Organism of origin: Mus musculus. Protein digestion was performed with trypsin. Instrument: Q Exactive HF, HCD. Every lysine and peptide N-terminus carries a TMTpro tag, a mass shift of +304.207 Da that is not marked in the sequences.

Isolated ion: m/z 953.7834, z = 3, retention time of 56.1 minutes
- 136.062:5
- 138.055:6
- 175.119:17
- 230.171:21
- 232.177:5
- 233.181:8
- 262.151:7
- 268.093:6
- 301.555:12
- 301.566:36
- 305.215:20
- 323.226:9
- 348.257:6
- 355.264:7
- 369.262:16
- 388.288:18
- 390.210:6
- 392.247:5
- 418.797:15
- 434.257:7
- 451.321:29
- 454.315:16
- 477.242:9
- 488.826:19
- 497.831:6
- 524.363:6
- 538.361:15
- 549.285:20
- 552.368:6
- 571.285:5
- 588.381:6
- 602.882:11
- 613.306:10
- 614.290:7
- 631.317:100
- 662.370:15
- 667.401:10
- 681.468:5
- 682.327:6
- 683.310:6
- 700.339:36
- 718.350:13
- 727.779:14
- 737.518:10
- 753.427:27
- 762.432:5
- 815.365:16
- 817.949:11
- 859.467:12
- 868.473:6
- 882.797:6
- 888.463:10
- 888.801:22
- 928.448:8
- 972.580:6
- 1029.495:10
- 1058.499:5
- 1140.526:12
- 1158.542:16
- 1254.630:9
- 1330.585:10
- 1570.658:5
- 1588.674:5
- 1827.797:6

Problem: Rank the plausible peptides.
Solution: KVAS[Phospho]VEEGDETLDS[Phospho]PGSQSR
Confidence in the match: 0.99

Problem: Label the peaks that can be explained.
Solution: 175.119 = y1+; 262.151 = y2+; 390.210 = y3+; 477.242 = y4+; 631.317 = y6+; 737.518 = b1+; 369.262 = b1++; 418.797 = b2++; 454.315 = b3++; 613.306 = y6-H2O+; 614.290 = y6-NH3+; 700.339 = y7-H3PO4+; 815.365 = y8-H3PO4+; 928.448 = y9-H3PO4+; 1029.495 = y10-H3PO4+; 1158.542 = y11-H3PO4+; 1330.585 = y13-H3PO4+; 1588.674 = y15-H3PO4+; 488.826 = b4-H3PO4++; 538.361 = b5-H3PO4++; 602.882 = b6-H3PO4++; 667.401 = b7-H3PO4++; 753.427 = b9-H3PO4++; 817.949 = b10-H3PO4++; 868.473 = b11-H3PO4++; 305.215 = intact tag